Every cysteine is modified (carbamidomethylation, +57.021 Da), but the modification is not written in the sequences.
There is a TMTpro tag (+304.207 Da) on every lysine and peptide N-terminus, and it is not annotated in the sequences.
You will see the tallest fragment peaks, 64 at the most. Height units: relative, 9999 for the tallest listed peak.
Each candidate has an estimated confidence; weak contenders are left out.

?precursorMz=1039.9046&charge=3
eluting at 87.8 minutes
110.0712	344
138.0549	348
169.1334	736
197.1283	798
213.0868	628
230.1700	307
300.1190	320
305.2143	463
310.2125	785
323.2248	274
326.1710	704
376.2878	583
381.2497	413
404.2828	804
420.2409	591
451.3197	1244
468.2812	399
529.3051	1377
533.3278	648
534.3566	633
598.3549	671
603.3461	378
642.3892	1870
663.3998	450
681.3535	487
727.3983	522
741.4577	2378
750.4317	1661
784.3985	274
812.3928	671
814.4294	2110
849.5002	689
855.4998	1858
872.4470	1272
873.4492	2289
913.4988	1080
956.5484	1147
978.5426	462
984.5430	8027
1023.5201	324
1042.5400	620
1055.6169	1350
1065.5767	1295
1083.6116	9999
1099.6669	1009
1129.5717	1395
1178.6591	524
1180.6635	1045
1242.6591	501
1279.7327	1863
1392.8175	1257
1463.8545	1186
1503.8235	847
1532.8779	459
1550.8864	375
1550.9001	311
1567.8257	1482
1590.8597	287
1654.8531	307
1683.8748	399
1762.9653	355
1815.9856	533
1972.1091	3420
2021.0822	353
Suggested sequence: SHLVNEVPVLASPDLLSEVSEM(ox)K (0.99)
Precursor error: -0.2 ppm
Matched intensity: 84%
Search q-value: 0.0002
Neutral mass: 3116.692 Da
Order taken from the database: S1-H2, P13-D14
Assigned peaks:
Imm-H: 110.0712
int. VP-CO: 169.1334
int. VP: 197.1283
int. PD: 213.0868
int. SPD: 300.1190
tag ion: 305.2143
int. PVL: 310.2125
int. EVP: 326.1710
int. PVLA: 381.2497
y1: 451.3197
int. PVLAS: 468.2812
b2: 529.3051
y2-CH4SO: 534.3566
y2: 598.3549
b3: 642.3892
y3-CH4SO: 663.3998
y3: 727.3983
b4: 741.4577
y4-CH4SO: 750.4317
y4: 814.4294
y5-CH4SO: 849.5002
b5: 855.4998
y5: 913.4988
a6: 956.5484
y6-CH4SO: 978.5426
b6: 984.5430
y6: 1042.5400
a7: 1055.6169
y7-CH4SO: 1065.5767
b7: 1083.6116
y7: 1129.5717
y8-CH4SO: 1178.6591
b8: 1180.6635
y8: 1242.6591
b9: 1279.7327
b10: 1392.8175
b11: 1463.8545
y11-CH4SO: 1503.8235
b12-H2O: 1532.8779
b12: 1550.8864
y11: 1567.8257
y12-CH4SO: 1590.8597
y12: 1654.8531
b14: 1762.9653
b16-NH3: 1972.1091

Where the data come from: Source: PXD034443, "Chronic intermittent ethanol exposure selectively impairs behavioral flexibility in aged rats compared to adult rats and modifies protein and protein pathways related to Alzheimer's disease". The sample was obtained from Rattus norvegicus. The sample: material: hippocampus; time: aged (70 weeks old at start); tmt mix: ethanol gavage and water gavage rats; fraction: 24. Digestion enzyme: trypsin. Instrument used: Q Exactive HF.